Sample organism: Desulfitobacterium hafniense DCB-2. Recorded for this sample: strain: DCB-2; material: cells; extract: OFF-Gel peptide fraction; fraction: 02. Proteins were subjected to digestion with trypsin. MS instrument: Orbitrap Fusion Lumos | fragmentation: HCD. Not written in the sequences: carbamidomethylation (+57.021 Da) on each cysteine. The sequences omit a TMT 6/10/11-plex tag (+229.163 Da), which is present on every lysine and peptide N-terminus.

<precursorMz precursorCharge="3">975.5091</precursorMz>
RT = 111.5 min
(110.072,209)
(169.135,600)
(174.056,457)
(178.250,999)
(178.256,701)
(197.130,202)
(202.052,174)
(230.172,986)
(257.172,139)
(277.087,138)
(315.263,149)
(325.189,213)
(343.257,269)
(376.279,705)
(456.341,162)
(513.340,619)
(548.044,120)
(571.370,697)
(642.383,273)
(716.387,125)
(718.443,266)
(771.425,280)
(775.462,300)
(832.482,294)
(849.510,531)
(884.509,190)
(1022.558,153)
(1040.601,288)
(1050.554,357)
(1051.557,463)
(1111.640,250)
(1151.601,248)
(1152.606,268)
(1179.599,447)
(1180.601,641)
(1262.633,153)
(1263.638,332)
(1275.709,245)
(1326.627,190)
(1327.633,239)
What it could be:
* LIDFGGW[Dioxidation]EM[Oxidation]PVQYAGVIEEHK, probability 0.90
Modifications: dioxidation on W7 and oxidation on M9; Chemical formula: C128[13C]8H204N28[15N]2O39S; Calculated mass: 2923.4832 Da; Precursor mass error: +7.6 ppm; Protein match: Aminomethyltransferase (gcvT, B8FT33); Measured neutral mass: 2923.505 Da; Residues whose order the peaks leave open: P10-Y13, G15-V16
Ion assignments:
mz,ion
230.172,intact tag
376.279,y1
571.370,b3
1180.601,b8+i
513.340,y2
169.135,internal-PV-28
1051.557,b7+i
1179.599,b8
1050.554,b7
775.462,b5
832.482,b6
1040.601,y7
771.425,y4
642.383,y3
343.257,b1
1152.606,a8+i
718.443,b4
1111.640,y8
1151.601,a8
1327.633,b9+i
325.189,internal-PVQ
110.072,imm. H
197.130,internal-PV
1326.627,b9
884.509,y5
456.341,b2
1022.558,a7
1262.633,b9-64
315.263,a1
257.172,y2^2
277.087,internal-EM[Oxidation]